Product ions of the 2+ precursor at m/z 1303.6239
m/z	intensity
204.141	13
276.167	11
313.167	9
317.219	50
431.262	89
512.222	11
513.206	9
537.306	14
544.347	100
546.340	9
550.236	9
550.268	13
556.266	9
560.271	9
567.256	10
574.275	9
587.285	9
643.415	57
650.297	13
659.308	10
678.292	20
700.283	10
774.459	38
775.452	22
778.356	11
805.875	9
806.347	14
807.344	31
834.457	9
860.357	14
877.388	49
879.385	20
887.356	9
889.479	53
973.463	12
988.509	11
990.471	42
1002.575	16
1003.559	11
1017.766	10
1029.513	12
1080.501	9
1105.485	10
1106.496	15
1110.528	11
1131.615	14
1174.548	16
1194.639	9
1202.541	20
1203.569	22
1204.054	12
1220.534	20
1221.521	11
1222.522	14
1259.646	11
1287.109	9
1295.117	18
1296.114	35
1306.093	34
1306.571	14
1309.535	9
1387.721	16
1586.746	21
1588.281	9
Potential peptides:
#1 LFEC(cam)QQALNDGAQEIDMVINIGK [very likely, 90%]
Monoisotopic mass: 2605.2516 Da; Precursor mass error: -7.0 ppm; Intensity explained: 52%; Bonds covered: 15 of 22; Order not shown by the fragments: L1-C4, N9-D10, G11-A12, I21-K23
Peak assignments: 317.22 is y3, 431.26 is y4, 544.35 is y5, 550.24 is b4, 643.42 is y6, 650.30 is a5, 678.29 is b5, 774.46 is y7, 778.36 is a6, 806.35 is b6, 860.36 is b7-NH3, 877.39 is b7, 889.48 is y8, 973.46 is b8-NH3, 990.47 is b8, 1002.58 is y9, 1131.62 is y10, 1259.65 is y11, 1295.12 is precursor-NH3++, 1387.72 is y13

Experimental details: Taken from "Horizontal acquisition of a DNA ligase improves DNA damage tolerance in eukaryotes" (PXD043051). Sample from Adineta vaga. Recorded for this sample: material: whole animal soluble protein extract. Digestion was done with trypsin. The spectra were recorded on timsTOF Pro.